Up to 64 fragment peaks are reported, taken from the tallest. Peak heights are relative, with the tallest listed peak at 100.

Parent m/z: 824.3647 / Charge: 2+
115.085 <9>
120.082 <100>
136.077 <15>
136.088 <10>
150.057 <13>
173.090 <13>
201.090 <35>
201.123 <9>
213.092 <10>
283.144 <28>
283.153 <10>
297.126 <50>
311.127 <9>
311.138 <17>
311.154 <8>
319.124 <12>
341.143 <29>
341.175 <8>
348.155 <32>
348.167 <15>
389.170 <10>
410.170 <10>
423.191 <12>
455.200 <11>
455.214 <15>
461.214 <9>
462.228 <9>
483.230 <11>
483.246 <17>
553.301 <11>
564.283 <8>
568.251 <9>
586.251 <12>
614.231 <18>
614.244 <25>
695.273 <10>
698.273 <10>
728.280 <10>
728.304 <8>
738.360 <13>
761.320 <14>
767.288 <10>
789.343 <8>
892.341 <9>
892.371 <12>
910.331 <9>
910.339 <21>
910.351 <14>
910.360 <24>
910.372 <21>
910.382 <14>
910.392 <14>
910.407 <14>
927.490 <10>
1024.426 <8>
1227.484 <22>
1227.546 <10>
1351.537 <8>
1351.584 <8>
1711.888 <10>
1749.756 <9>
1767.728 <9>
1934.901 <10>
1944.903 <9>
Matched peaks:
150.057,y(1)
297.126,y(2)
698.273,y(6)
910.360,y(8)
1024.426,y(9)
201.090,b(2)
348.155,b(3)
738.360,b(6)
1351.584,b(12)
892.341,y(8)-H2O
173.090,a(2)
341.143,int(PDQ)
614.244,int(PDQSGE)
120.082,imm(F)
136.077,imm(Y)
Peptide matches:
- AEFYLNPDQSGEFM | 99%
Modifications: none
Formula: C74H102N16O25S
Calculated monoisotopic mass: 1646.6923 Da
Matched intensity: 40%
Bonds covered: 7 of 13
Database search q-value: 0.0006
Source protein: HLA class II histocompatibility antigen, DR alpha chain (HLA-DRA, P01903)
Location: 35-48
Protein's organism: Homo sapiens

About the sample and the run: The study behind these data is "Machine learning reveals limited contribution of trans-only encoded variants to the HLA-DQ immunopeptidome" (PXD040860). The sample analysed here came from Homo sapiens. Sample conditions: run type: fraction series; strain: IHW09060; material: HLA-homozygous B lymphoblastoid cells; medium: RPMI with 15% fetal bovine serum and sodium pyruvate; extract: HLA-DQ-bound peptides (SPVL3 antibody affinity eluate); fraction: RP-HPLC fraction 24. Proteolytic digestion was not part of the sample preparation. Data acquired on TripleTOF 5600.